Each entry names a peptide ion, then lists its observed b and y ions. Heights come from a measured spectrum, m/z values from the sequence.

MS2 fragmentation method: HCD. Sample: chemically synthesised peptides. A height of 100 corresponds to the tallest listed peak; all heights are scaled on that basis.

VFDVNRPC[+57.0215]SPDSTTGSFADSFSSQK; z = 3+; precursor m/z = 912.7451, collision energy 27
147.113 10 y1
247.144 25 b2
275.171 6 y2
362.171 39 b3
449.235 18 y4
596.304 8 y5
644.293 8 b11^2
683.336 36 y6
687.809 7 b12^2
731.383 35 b6
798.363 48 y7
831.368 13 y16^2
869.400 94 y8
988.467 27 b8
1003.426 24 y19^2
1016.468 60 y9
1075.499 44 b9
1081.476 13 y20^2
1103.500 36 y10
1160.522 100 y11
1188.016 29 b22^2
1188.032 29 y22^2
1245.546 59 y23^2
1261.570 40 y12
1287.579 22 b11
1319.080 19 y24^2
1362.617 8 y13
1374.611 19 b12
1449.649 9 y14
1475.658 11 b13

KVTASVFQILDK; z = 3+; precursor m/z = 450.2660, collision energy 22
147.113 7 y1
228.171 1 b2
244.658 5 y4^2
262.140 17 y2
293.682 1 b6^2
308.687 5 y5^2
329.218 2 b3
367.216 7 b7^2
375.224 28 y3
382.221 44 y6^2
400.255 5 b4
431.245 7 b8^2
431.755 6 y7^2
487.287 41 b5
487.787 2 b9^2
488.308 61 y4
544.329 1 b10^2
561.314 1 y10^2
586.356 100 b6
616.366 57 y5
733.424 16 b7
763.435 56 y6
861.483 15 b8
862.503 8 y7
949.535 1 y8
974.567 3 b9

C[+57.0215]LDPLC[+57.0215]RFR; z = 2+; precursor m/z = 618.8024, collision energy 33
175.119 5 y1
274.122 3 b2
322.187 2 y2
389.149 5 b3
424.732 100 y6^2
478.288 1 y3
482.245 1 y7^2
486.202 1 b4
638.319 1 y4
848.456 2 y6
915.418 1 b7
963.483 1 y7
1062.486 1 b8

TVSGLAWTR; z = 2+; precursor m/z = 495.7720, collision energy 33
175.119 5 y1
201.123 16 b2
276.167 2 y2
288.155 1 b3
323.687 1 y5^2
345.177 1 b4
462.246 6 y3
533.283 13 y4
646.367 4 y5
703.389 11 y6
790.421 100 y7
889.489 1 y8

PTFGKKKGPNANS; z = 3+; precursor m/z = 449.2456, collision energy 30
106.050 75 y1
199.108 61 b2
220.093 21 y2
266.150 2 b5^2
330.197 4 b6^2
346.176 5 b3
394.245 5 b7^2
408.222 7 y8^2
422.756 4 b8^2
472.270 3 y9^2
500.780 11 y10^2
502.226 3 y5
528.303 33 b10^2
531.293 11 b5
559.247 4 y6
563.822 89 b11^2
574.315 44 y11^2
620.844 100 b12^2
624.838 74 y12^2
659.388 3 b6
687.342 7 y7
787.482 3 b7
815.437 4 y8
1000.553 4 y10

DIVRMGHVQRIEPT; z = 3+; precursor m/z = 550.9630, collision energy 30
120.066 4 y1
217.118 75 y2
229.118 8 b2
328.187 1 b3
346.161 1 y3
405.208 48 b7^2
421.740 3 y7^2
454.742 8 b8^2
484.288 3 b4
490.270 5 y8^2
518.771 5 b9^2
518.780 5 y9^2
584.301 1 y10^2
596.822 15 b10^2
615.346 6 y5
653.364 8 b11^2
662.351 6 y11^2
672.350 17 b6
711.885 40 y12^2
717.885 100 b12^2
743.405 30 y6
766.412 1 b13^2
768.427 1 y13^2
809.409 19 b7
842.473 19 y7
908.477 1 b8
979.532 1 y8
1036.536 1 b9
1036.553 1 y9

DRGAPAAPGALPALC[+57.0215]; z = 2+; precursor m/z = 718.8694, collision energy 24
179.048 35 y1
292.133 27 y2
363.170 1 y3
397.201 2 b9^2
400.194 9 b4
432.720 9 b10^2
460.222 100 y4
489.262 17 b11^2
537.788 13 b12^2
568.284 5 b6
573.307 29 y5
573.307 29 b13^2
629.849 13 b14^2
639.321 45 b7
661.356 2 y14^2
701.365 4 y7
736.374 2 b8
793.395 1 b9
798.418 30 y8
864.432 18 b10
869.455 3 y9
940.492 2 y10
977.516 99 b11
1037.545 4 y11
1145.606 18 b13
1258.690 16 b14

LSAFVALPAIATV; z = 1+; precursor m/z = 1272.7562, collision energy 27
272.160 15 b3
518.297 9 b5
571.345 100 y6
589.334 58 b6
684.429 29 y7
702.419 24 b7
799.471 7 b8
870.508 20 b9
983.592 6 b10
1155.677 16 b12

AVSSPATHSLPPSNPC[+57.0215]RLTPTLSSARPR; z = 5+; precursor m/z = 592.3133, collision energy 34
171.113 24 b2
175.119 4 y1
258.145 4 b3
272.172 2 y2
337.191 2 y6^2
492.783 3 y9^2
537.963 3 y14^3
543.307 1 y10^2
575.977 1 y15^3
586.342 2 y5
604.988 2 y16^3
637.339 18 y17^3
669.690 100 y18^3
673.374 3 y6
707.385 11 y19^3
736.395 19 y20^3
782.082 8 y21^3
806.441 3 y14^2
815.764 1 y22^3
820.416 1 b24^3
880.431 2 b17^2
906.979 2 y16^2
955.505 7 y17^2
984.559 2 y9
1004.031 12 y18^2

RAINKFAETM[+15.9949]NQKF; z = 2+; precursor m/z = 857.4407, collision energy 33
294.181 100 y2
341.230 24 b3
422.240 13 y3
455.272 25 b4
583.367 46 b5
589.803 18 b10^2
646.824 26 b11^2
710.854 44 b12^2
730.436 28 b6
774.901 97 b13^2
784.366 24 y6
801.473 50 b7
930.516 73 b8
1031.563 32 b9
1178.599 19 b10
1292.642 32 b11
1420.700 16 b12

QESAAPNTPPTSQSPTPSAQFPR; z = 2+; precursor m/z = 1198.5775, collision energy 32
175.119 3 y1
258.108 10 b2
272.172 18 y2
345.140 7 b3
416.178 10 b4
419.240 9 y3
487.215 17 b5
547.299 4 y4
584.267 1 b6
608.309 1 y11^2
618.336 5 y5
698.310 2 b7
705.368 3 y6
750.876 3 y14^2
799.402 100 y15^2
802.421 30 y7
849.926 6 y16^2
903.468 3 y8
955.474 20 y18^2
990.992 4 y19^2
1000.521 38 y9
1087.553 27 y10
1181.543 4 b12
1215.612 10 y11
1302.644 11 y12
1309.602 1 b13
1403.691 4 y13
1500.744 21 y14
1597.797 81 y15
1698.845 6 y16
1909.940 15 y18